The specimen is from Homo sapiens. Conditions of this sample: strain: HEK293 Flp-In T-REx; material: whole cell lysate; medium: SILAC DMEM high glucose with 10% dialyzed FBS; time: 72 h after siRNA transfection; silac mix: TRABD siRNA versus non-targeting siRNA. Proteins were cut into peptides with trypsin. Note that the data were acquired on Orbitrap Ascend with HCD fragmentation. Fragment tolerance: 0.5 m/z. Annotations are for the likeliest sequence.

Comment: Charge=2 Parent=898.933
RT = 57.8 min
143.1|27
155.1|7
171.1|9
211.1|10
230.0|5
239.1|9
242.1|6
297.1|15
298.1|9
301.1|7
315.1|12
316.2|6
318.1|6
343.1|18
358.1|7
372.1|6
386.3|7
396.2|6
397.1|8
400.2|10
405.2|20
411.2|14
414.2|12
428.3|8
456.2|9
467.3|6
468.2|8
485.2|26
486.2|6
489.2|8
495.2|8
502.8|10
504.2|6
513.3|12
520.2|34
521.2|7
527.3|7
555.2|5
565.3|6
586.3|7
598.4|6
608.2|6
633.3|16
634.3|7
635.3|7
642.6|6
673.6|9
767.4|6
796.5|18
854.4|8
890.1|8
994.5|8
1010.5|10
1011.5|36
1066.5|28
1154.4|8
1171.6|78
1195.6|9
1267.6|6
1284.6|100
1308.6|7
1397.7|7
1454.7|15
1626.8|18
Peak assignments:
mz,ion
143.1,a(2)
155.1,y(1)
171.1,b(2)
211.1,b(3)-17
301.1,y(2)-17
315.1,a(4)
318.1,y(2)
343.1,b(4)
372.1,a(5)
400.2,b(5)
405.2,y(3)
485.2,a(6)
495.2,b(6)-18
513.3,b(6)
520.2,y(4)
521.2,y(4) isotope
586.3,y(9)(2+)
598.4,a(7)
608.2,b(7)-18
633.3,y(5)
634.3,y(5) isotope
796.5,y(6)
854.4,y(15)-18(2+)
890.1,prec-18(2+)
994.5,y(8)-17
1011.5,y(8)
1154.4,y(9)-17
1171.6,y(9)
1267.6,y(10)-17
1284.6,y(10)
1397.7,y(11)
1454.7,y(12)
1626.8,y(14)
Leading candidate: AVGDGILC(cam)NTYIDSYK(+8) (99%)
Modified residues: carbamidomethylation on C8 and a heavy SILAC label on K16
Calculated mass: 1795.8542 Da
Intensity explained: 68%
Backbone bonds with an ion: 12 of 15
Taxon: Homo sapiens
Observed mass: 1795.851 Da
Residues the ladder does not order: A1-V2, G3-D4, N9-T10